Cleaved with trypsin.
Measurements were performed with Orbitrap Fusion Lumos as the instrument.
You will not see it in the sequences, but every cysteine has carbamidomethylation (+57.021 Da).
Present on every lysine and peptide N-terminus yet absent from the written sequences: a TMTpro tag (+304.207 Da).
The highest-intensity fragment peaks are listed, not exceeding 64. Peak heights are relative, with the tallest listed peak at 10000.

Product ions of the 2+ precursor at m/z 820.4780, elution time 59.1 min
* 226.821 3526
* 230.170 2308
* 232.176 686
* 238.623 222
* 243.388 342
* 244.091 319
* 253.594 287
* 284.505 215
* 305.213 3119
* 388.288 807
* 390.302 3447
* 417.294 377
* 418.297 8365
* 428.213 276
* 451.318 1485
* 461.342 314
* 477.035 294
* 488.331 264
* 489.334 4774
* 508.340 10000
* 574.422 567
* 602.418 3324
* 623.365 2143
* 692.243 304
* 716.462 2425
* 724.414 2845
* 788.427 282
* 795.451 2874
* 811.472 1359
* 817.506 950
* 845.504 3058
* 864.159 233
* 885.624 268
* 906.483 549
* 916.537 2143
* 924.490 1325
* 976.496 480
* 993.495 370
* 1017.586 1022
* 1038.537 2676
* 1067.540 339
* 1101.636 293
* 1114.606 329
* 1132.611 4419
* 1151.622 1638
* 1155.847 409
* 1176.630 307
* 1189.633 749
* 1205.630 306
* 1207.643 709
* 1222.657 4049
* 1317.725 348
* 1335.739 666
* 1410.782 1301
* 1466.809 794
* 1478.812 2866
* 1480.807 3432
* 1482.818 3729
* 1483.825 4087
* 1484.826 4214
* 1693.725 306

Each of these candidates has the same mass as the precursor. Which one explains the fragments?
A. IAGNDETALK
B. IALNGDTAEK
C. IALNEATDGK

C

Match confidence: high, 99%
Peak labels: 244.091 is int. NE | 305.213 is whole tag | 390.302 is a1 | 418.297 is b1 | 428.213 is int. ALNE | 451.318 is y1 | 461.342 is a2 | 489.334 is b2 | 508.340 is y2 | 574.422 is a3 | 602.418 is b3 | 623.365 is y3 | 716.462 is b4 | 724.414 is y4 | 795.451 is y5 | 811.472 is precursor-H2O++ | 817.506 is a5 | 845.504 is b5 | 906.483 is y6-H2O | 916.537 is b6 | 924.490 is y6 | 1017.586 is b7 | 1038.537 is y7 | 1114.606 is b8-H2O | 1132.611 is b8 | 1151.622 is y8 | 1189.633 is b9 | 1205.630 is y9-NH3 | 1222.657 is y9